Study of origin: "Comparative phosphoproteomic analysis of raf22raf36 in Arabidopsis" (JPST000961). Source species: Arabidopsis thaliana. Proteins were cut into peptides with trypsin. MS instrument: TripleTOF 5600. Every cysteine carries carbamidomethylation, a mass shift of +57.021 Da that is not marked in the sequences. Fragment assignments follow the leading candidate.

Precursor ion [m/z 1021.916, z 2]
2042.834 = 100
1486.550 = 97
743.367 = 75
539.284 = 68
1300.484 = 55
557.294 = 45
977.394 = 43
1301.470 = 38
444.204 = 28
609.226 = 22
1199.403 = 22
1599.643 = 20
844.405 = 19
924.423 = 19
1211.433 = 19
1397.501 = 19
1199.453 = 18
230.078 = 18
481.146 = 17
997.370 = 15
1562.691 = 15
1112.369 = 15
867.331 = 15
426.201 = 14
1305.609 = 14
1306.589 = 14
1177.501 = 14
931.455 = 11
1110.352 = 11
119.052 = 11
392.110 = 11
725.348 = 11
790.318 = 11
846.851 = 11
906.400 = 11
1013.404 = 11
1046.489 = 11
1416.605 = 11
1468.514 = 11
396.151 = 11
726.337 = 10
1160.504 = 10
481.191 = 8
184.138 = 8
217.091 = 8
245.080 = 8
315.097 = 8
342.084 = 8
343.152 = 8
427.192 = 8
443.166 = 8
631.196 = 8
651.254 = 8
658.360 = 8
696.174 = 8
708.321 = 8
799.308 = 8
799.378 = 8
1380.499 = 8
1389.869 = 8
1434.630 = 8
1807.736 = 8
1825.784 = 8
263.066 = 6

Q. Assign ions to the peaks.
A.
  609.226 y5
  997.370 y8
  1112.369 y9
  1199.403 y10
  1300.484 y11
  1486.550 y12
  1599.643 y13
  230.078 b2
  444.204 b4
  557.294 b5
  743.367 b6
  844.405 b7
  931.455 b8
  1046.489 b9
  1177.501 b10
  1434.630 b12
  1562.691 b13
  1468.514 y12-H2O
  426.201 b4-H2O
  539.284 b5-H2O
  725.348 b6-H2O
  726.337 b6-NH3
  1160.504 b10-NH3
  1416.605 b12-H2O
  1807.736 b15-NH3
  1013.404 prec-NH3²⁺
  2042.834 prec

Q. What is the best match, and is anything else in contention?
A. DNLTLWTSDMQEQM[Oxidation]DEA
Confidence: 0.99
Alternative assignments: -

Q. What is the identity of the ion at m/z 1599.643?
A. m/z 1599.643, ion y13, the last 13 residues (LWTSDMQEQMDEA), charge 1+.

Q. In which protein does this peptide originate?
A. 14-3-3-like protein G-BOX factor 14 lambda (GRF6, P48349), residues 232 to 248; it is shared, with other genes numbering 1.

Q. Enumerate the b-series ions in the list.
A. b2, b4, b5, b6, b7, b8, b9, b10, b12 and b13.

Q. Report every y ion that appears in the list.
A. y5, y8, y9, y10, y11, y12 and y13.